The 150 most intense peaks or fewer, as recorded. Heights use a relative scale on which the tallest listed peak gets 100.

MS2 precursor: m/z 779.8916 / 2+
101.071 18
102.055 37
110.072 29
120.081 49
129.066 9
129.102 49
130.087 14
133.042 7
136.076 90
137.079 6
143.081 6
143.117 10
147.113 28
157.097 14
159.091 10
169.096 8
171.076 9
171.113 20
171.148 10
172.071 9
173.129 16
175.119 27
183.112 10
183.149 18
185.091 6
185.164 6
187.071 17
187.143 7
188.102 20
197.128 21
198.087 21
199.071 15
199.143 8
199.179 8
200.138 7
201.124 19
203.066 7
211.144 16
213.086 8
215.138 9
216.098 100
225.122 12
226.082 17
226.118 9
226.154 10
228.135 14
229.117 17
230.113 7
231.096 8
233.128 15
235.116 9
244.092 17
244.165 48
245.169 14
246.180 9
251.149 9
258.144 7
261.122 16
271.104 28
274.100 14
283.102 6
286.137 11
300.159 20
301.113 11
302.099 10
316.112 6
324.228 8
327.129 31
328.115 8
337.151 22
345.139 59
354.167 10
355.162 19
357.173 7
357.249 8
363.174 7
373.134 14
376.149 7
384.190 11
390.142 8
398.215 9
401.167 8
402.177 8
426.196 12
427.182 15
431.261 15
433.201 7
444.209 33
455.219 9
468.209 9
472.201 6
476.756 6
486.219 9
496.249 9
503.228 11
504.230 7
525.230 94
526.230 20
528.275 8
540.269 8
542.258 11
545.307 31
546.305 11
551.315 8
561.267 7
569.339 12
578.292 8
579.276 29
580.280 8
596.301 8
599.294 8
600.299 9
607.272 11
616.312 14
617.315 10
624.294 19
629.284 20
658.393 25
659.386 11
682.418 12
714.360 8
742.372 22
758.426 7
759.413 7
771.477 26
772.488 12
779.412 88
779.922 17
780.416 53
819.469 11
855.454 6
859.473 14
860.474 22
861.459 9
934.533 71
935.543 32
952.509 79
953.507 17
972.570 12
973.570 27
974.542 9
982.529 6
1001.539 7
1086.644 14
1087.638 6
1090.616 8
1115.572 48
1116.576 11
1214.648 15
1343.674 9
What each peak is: immonium E 102.06, immonium H 110.07, immonium Y 136.08, immonium Y 13C 137.08, a2 188.10, b2-18 198.09, b2-17 199.07, b2 216.10, y2 271.10, int PIL 324.23, b3-18 327.13, b3-17 328.12, b3 345.14, y3 384.19, b4-18 426.20, b4-17 427.18, b4 444.21, y4 455.22, y9^2+ 476.76, y5 542.26, a5 579.28, a5 13C 580.28, b5 607.27, y6 629.28, y7 742.37, y8 855.45, y9 952.51, y9 13C 953.51, y10 1115.57, y10 13C 1116.58, y11 1214.65, y12 1343.67
Leading candidate: NTEVYPILSSALHD
Match probability: 0.99
Precursor mass error: +0.7 ppm | Cleavages seen: 11 of 13 | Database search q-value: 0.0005

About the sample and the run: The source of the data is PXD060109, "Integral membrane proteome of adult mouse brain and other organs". organism=Mus musculus. Proteolysis was carried out with trypsin.